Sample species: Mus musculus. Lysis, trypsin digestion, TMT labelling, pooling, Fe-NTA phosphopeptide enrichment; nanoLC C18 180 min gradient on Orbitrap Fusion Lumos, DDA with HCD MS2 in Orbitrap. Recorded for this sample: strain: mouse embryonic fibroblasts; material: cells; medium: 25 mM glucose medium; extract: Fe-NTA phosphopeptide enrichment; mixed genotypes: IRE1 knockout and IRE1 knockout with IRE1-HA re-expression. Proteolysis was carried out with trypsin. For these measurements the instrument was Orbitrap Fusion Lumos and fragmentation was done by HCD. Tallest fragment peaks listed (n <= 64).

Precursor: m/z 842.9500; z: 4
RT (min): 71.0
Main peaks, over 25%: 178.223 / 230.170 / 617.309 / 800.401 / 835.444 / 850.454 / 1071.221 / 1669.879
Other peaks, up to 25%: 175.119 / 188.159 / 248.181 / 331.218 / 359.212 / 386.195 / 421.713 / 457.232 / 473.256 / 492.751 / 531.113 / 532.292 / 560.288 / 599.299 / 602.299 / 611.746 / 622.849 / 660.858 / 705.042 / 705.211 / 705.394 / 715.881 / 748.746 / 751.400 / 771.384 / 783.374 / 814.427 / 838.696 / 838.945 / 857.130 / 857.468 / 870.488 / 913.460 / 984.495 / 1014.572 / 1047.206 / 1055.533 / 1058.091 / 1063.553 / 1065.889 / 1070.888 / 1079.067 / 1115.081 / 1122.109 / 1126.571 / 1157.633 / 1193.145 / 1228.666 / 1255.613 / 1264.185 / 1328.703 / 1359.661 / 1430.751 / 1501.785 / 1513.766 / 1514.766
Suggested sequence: [TMT6plex]-ENSGPGAAAAAESK[TMT6plex]PAAGESK[TMT6plex]PTGGQQGR
Confidence in the match: very high
Modified residues: a TMT 6/10/11-plex tag on the N-terminus, a TMT 6/10/11-plex tag on K14 and a TMT 6/10/11-plex tag on K21
Molecular formula: C132[13C]12H237N40[15N]3O49
Monoisotopic mass: 3367.7689 Da
Error: +0.6 ppm
Cleavages seen: 18 of 28
Measured neutral mass: 3367.771 Da
Explained peaks:
230.170: intact tag
835.444: y(15)++
800.401: y(8)
617.309: b(4)
850.454: b(14)++
1669.879: y(15)
984.495: b(9)
913.460: b(8)
622.849: y(10)++
771.384: b(6)
359.212: b(1)
1157.633: y(19)++
705.394: y(17)+++
838.696: parent-NH3++++
857.468: b(21)+++ iso1
1255.613: b(12)
560.288: b(3)
751.400: y(13)++
1193.145: y(20)++
1055.533: b(10)
532.292: a(3)
473.256: b(2)
175.119: y(1)
1228.666: y(21)++
1264.185: y(22)++
838.945: parent-NH3++++ iso1
1122.109: y(18)++
1430.751: y(12)
1126.571: b(11)
783.374: y(8)-NH3
599.299: b(4)-H2O
715.881: y(12)++
1501.785: y(13)
331.218: a(1)
602.299: y(6)
857.130: b(21)+++